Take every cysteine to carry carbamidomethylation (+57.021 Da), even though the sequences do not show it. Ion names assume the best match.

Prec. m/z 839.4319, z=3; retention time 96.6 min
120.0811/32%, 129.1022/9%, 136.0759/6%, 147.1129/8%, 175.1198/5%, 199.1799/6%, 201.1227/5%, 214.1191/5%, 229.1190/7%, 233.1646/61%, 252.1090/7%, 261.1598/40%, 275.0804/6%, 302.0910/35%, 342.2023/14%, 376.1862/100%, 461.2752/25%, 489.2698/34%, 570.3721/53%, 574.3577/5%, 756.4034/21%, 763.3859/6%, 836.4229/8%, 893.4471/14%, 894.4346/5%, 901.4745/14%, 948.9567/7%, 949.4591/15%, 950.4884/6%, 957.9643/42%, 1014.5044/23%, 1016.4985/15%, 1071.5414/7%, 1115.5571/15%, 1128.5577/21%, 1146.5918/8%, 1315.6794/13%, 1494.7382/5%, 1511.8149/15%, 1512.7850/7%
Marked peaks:
- 147.1129: y1
- 570.3721: y5
- 901.4745: y8
- 1016.4985: y9
- 1115.5571: y10
- 1315.6794: y12
- 1511.8149: y14
- 756.4034: y14++
- 836.4229: y15++
- 893.4471: y16++
- 957.9643: y17++
- 1014.5044: y18++
- 1128.5577: y20++
- 261.1598: b2
- 376.1862: b3
- 489.2698: b4
- 129.1022: y1-H2O
- 948.9567: y17-H2O++
- 949.4591: y17-NH3++
- 233.1646: a2
- 461.2752: a4
- 201.1227: int. SL
- 229.1190: int. DL
- 275.0804: int. NC
- 342.2023: int. DLI
- 120.0811: imm(F)
Leading candidate: IFDLIENCPVSLVDESDGPIRK - 0.99
Mods: only the fixed ones
Chemical formula: C110H178N28O37S
Theoretical neutral mass: 2515.2628 Da
Precursor error: +4.4 ppm
Matched intensity: 85%
Backbone bonds with an ion: 13 of 21
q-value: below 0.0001
Measured neutral mass: 2515.274 Da

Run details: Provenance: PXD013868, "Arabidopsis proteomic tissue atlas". The sample was prepared from Arabidopsis thaliana. Sample details: strain: Columbia-0; genotype: wild type. The proteins had been digested by trypsin. Spectra were recorded on Q Exactive HF using HCD fragmentation.